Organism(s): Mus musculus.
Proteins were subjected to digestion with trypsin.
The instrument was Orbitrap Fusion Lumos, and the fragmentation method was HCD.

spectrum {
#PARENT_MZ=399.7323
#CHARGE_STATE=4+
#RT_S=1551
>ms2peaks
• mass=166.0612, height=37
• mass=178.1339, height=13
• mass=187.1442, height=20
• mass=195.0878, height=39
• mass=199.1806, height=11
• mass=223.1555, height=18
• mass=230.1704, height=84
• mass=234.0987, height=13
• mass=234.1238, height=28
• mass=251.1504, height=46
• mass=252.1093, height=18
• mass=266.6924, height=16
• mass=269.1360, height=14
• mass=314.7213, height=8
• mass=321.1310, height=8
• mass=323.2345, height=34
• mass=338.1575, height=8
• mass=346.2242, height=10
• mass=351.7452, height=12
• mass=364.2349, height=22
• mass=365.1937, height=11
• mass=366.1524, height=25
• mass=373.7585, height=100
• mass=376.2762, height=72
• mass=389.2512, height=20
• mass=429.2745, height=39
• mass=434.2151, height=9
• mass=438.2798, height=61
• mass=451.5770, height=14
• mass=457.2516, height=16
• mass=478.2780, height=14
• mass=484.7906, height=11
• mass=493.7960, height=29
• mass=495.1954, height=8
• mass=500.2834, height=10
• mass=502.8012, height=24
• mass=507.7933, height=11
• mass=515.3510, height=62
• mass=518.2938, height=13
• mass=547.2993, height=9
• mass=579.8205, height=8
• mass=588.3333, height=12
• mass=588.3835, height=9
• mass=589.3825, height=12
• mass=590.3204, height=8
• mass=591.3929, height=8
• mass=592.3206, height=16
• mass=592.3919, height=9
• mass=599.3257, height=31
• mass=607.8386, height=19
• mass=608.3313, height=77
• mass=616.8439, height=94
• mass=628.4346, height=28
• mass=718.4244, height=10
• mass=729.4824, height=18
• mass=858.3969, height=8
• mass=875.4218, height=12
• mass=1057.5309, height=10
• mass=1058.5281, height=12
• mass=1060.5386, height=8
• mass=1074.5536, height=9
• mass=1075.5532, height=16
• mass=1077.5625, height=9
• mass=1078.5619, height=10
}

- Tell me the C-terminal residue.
  K = lysine.

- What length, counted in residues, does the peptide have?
  Its length is 12 residues.

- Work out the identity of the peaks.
  y1 at 376.2762, y2^2+ at 266.6924, y3^2+ at 323.2345, y4^2+ at 373.7585, y5^2+ at 438.2798, y6^2+ at 502.8012, y8^2+ at 588.3333, y9^2+ at 616.8439, y10^3+ at 457.2516, b3 at 364.2349, b5 at 478.2780, b6 at 592.3206, y2-NH3 at 515.3510, y3-NH3 at 628.4346, y3-NH3^2+ at 314.7213, y4-NH3 at 729.4824, y5-H2O^2+ at 429.2745, y6-H2O^2+ at 493.7960, y8-NH3^2+ at 579.8205, y9-H2O^2+ at 607.8386, y9-NH3^2+ at 608.3313, b3-H2O at 346.2242, a2 at 199.1806, HG internal at 195.0878, IH-CO internal at 223.1555, IH internal at 251.1504, HGG internal at 252.1093, IHGG internal at 365.1937, HGGN internal at 366.1524, ETLR internal at 500.2834, tag ion at 230.1704

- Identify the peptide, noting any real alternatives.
    LIHGGNEETLRK(tmt) [99%]